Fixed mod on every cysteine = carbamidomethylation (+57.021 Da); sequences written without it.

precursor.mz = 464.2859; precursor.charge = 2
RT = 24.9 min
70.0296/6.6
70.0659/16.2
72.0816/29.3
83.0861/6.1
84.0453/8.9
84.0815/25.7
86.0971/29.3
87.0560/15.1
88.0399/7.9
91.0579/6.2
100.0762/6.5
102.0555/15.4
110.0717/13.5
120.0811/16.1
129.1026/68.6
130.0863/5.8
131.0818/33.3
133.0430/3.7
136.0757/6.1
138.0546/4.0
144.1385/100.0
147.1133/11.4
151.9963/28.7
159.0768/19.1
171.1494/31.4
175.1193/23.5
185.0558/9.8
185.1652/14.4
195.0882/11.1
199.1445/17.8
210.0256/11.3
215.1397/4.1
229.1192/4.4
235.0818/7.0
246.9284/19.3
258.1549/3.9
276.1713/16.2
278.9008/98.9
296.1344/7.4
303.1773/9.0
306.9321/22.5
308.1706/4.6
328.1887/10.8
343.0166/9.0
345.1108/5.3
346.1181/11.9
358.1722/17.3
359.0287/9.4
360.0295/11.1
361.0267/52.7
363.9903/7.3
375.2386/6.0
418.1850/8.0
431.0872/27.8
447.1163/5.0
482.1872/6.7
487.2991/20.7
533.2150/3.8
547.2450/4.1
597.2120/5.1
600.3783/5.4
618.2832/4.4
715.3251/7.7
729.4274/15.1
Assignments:
171.15	a2
72.08	immonium V
86.10	immonium L/I
175.12	y1
487.30	y4
199.14	b2
102.06	immonium E
729.43	y6
328.19	b3
84.05	immonium E-H2O
600.38	y5
Match: VVEIIQAR
Conf.: probable, 95%
Mods: none
Chemical formula: C41H74N12O12
Calculated mass: 926.5549 Da
Precursor mass error: +2.5 ppm
Backbone bonds with an ion: 4 of 7
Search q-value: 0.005
From protein: Uncharacterized protein (Esi_0066_0081, D8LRH3)
Observed mass: 926.557 Da
Residues the ladder does not order: I5-A7

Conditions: Sample source (organism): Ectocarpus siliculosus. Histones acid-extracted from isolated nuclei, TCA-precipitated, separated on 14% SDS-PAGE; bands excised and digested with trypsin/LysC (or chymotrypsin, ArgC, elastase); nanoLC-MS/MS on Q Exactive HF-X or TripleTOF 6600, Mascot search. Sample details: strain: Ec32; material: histones from isolated nuclei; extract: acid-extracted histones, SDS-PAGE gel band, protease digest. Digestion of the proteins employed trypsin. The peptide ions were fragmented by HCD; the mass spectrometer was Q Exactive HF-X.